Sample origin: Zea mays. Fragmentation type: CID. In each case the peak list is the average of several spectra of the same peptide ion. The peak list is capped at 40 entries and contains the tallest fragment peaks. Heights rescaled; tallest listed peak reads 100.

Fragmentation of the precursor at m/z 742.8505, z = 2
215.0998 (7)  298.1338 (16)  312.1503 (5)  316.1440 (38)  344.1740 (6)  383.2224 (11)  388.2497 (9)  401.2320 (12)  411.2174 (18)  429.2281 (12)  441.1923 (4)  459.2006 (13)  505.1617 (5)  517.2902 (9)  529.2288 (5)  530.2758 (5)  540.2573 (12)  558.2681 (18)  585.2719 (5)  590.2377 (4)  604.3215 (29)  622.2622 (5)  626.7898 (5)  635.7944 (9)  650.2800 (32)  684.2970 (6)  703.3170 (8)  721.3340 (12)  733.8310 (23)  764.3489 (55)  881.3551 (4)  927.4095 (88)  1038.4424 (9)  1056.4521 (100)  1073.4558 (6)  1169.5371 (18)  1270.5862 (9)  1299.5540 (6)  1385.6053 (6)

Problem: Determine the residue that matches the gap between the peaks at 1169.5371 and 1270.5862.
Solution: Gap 101.0491: threonine (T), residue mass 101.0477.

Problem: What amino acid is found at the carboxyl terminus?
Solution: Lysine (K)

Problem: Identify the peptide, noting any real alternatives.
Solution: {"VDTIEYC[+57.0215]SEQIK": 0.99}

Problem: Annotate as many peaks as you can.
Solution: 1056.4521 -> y8; 927.4095 -> y7; 764.3489 -> y6; 316.1440 -> b3; 604.3215 -> y5; 733.8310 -> p-H2O++; 558.2681 -> b5; 1169.5371 -> y9; 411.2174 -> b4-H2O; 298.1338 -> b3-H2O; 459.2006 -> DTIE internal; 429.2281 -> b4; 540.2573 -> b5-H2O; 401.2320 -> a4; 721.3340 -> b6; 517.2902 -> y4; 635.7944 -> y10++; 1270.5862 -> y10; 388.2497 -> y3; 1038.4424 -> y8-H2O; 703.3170 -> b6-H2O; 215.0998 -> b2; 1385.6053 -> y11; 344.1740 -> TIE internal; 684.2970 -> y11-H2O++; 626.7898 -> y10-H2O++; 585.2719 -> y9++; 505.1617 -> C[+57.0215]SEQ internal; 530.2758 -> a5; 881.3551 -> b7